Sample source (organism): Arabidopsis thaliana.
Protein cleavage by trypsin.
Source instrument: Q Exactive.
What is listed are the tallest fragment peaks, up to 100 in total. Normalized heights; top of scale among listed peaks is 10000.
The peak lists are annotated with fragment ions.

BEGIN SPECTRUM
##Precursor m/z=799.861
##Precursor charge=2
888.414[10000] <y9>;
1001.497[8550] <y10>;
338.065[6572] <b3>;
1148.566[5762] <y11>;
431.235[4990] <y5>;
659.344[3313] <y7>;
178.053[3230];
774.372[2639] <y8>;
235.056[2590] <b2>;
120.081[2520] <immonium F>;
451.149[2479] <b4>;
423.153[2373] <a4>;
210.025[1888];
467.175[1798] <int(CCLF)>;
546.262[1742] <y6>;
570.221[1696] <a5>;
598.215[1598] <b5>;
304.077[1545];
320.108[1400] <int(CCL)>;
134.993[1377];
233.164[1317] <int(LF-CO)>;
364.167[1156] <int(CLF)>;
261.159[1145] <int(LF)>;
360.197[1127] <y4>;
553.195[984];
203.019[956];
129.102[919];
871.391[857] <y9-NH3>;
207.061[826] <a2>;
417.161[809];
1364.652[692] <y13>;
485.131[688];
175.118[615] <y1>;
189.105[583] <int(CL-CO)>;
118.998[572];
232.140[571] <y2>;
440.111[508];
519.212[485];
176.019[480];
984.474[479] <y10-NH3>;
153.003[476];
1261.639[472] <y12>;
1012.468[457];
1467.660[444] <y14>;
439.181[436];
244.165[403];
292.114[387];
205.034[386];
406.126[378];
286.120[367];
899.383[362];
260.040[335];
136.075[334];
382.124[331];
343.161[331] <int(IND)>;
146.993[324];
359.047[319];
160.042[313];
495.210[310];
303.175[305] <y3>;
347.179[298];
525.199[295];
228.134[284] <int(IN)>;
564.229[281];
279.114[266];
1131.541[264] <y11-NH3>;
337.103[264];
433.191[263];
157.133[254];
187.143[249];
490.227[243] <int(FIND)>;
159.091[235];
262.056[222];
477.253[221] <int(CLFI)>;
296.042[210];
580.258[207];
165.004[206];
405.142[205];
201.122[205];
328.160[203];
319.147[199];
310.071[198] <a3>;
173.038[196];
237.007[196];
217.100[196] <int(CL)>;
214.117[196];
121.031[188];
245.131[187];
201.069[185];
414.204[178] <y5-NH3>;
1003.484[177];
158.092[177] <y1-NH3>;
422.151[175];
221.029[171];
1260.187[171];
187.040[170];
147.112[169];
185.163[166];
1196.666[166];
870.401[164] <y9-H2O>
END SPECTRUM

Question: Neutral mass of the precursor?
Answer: 1597.707 Da. Working: subtract the proton mass 1.00728 from the m/z, then multiply by 2.

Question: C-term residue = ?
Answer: R, arginine.

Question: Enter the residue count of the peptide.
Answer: It contains 15 residues.

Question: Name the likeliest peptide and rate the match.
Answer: MCCLFINDLDAGAGR
Estimated confidence: secure, 99%
Also possible: n/a